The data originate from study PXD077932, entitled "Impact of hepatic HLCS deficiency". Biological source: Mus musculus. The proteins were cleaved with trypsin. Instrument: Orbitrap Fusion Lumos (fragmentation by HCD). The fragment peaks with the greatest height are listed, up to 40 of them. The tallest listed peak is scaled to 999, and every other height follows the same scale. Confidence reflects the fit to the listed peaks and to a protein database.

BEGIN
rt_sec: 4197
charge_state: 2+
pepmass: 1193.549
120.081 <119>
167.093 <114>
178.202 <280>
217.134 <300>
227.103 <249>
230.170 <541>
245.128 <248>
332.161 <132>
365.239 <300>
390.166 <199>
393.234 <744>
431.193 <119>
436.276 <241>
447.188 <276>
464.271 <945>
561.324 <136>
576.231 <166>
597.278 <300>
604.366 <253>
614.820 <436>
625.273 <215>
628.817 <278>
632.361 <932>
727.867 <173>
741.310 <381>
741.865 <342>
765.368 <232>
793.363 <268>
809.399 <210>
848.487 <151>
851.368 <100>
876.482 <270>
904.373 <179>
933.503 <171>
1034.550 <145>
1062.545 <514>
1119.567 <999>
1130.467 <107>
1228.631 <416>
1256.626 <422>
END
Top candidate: [+229.1629]-YAPAPFGEGHPEYPFSDEF (99%)
Chemical formula: C111[13C]4H149N22[15N]O33 | Calculated monoisotopic mass: 2385.0793 Da | From protein: Aldo-keto reductase family 1, member C19 (Akr1c19, G3X9Y6) | Observed mass: 2385.083 Da | Order not fixed by the main ion series: P5-F6, P11-E12, P14-F19
Marked peaks: y6 = 741.31, y7 = 904.37, y9 = 1130.47, b1 = 393.23, b2 = 464.27, b3 = 561.32, b4 = 632.36, b6 = 876.48, b7 = 933.50, b8 = 1062.55, b9 = 1119.57, b10 = 1256.63, b10^2 = 628.82, b12^2 = 741.87, a1 = 365.24, a2 = 436.28, a4 = 604.37, a6 = 848.49, a8 = 1034.55, a10 = 1228.63, int. PF-CO = 217.13, int. PE = 227.10, int. PF = 245.13, int. PFS = 332.16, int. PEY = 390.17, int. PFGE = 431.19, int. PFSD = 447.19, int. PFSDE = 576.23, int. PFGEGH = 625.27, immonium F = 120.08, whole tag = 230.17